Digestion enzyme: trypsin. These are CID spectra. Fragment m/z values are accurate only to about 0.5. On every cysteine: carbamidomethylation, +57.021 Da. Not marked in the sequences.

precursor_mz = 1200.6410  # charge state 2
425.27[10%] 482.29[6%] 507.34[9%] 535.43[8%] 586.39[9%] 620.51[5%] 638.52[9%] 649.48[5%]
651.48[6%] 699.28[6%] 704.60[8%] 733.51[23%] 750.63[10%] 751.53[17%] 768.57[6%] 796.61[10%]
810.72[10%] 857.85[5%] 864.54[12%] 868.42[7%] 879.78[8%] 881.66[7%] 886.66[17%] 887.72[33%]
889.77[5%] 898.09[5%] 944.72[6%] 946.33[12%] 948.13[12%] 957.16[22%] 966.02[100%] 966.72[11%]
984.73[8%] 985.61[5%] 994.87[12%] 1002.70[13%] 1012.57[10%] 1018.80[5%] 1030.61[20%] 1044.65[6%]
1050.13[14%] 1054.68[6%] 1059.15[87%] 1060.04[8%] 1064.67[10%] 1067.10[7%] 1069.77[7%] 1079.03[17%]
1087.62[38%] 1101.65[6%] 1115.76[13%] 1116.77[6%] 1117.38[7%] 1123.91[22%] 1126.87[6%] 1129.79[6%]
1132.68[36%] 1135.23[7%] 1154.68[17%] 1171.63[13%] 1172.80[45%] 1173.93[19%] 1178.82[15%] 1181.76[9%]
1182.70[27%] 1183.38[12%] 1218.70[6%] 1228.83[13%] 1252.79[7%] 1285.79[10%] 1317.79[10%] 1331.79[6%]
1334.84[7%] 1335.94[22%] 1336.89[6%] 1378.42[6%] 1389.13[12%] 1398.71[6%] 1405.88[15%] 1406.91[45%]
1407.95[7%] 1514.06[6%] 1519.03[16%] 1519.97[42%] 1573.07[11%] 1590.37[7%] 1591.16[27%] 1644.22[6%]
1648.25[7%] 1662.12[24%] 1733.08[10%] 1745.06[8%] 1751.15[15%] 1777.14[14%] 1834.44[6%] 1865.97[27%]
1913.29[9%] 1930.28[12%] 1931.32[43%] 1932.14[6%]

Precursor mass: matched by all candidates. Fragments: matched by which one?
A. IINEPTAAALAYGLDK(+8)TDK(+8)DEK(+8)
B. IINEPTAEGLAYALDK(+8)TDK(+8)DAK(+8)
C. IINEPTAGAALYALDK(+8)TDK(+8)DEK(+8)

A, i.e. IINEPTAAALAYGLDK(+8)TDK(+8)DEK(+8).

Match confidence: very strong, 99%
Fragment matches:
535.43 → y4
651.48 → b6-NH3
733.51 → y6-H2O
751.53 → y6
810.72 → b8
864.54 → b9-NH3
881.66 → b9
887.72 → y7
957.16 → y18-H2O++
966.02 → y18++
966.72 → a10
984.73 → y8-H2O
994.87 → b10
1002.70 → y8
1059.15 → b20++
1087.62 → y20++
1115.76 → y9
1116.77 → y9 isotope
1123.91 → b21++
1172.80 → y10
1173.93 → y10 isotope
1228.83 → b12
1285.79 → b13
1317.79 → y11-H2O
1335.94 → y11
1336.89 → y11 isotope
1406.91 → y12
1407.95 → y12 isotope
1514.06 → b15
1519.97 → y13
1573.07 → y14-H2O
1591.16 → y14
1662.12 → y15
1733.08 → y16
1751.15 → b17
1913.29 → y18-H2O
1931.32 → y18
1932.14 → y18 isotope